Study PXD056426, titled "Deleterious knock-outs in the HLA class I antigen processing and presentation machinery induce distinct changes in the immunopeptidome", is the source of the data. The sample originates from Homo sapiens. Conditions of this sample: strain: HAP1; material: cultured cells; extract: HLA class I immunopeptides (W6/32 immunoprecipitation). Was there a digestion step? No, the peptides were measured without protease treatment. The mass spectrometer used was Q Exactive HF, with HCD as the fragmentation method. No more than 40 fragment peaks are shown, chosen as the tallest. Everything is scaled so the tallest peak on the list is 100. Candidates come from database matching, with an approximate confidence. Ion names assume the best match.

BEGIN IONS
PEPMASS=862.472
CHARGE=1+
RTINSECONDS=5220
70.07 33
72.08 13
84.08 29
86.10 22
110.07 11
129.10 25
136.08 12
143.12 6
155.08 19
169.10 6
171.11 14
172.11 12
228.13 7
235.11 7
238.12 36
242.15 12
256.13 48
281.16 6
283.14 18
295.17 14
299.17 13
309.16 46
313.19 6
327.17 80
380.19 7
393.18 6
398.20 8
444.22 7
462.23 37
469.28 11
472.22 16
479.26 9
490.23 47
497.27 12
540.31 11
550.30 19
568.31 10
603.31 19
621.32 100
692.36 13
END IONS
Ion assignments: y(2) +YL 295.17; y(6) 621.32; y(7) +A 692.36; b(2) +GL 171.11; b(3) +A 242.15; b(6) +PGT 497.27; b(7) +A 568.31; y(6)-H2O 603.31; b(6)-H2O 479.26; b(7)-H2O 550.30; a(2) 143.12; a(6) 469.28; a(7) 540.31; int. PGT-H2O 238.12; int. PGT 256.13; int. APGT 327.17; int. GTAY 393.18; int. PGTAY 490.23; imm P 70.07; imm L/I 86.10; imm Y 136.08
Top hit: GLAPGTAYL - 0.99
Modified residues: none | Chemical formula: C40H63N9O12 | Theoretical neutral mass: 861.4596 Da | Share of listed intensity explained: 65% | Source protein: von Willebrand factor A domain-containing protein 1 (VWA1, Q6PCB0) | Location: 392-400 | Order not fixed by the main ion series: G1-L2, P4-T6, Y8-L9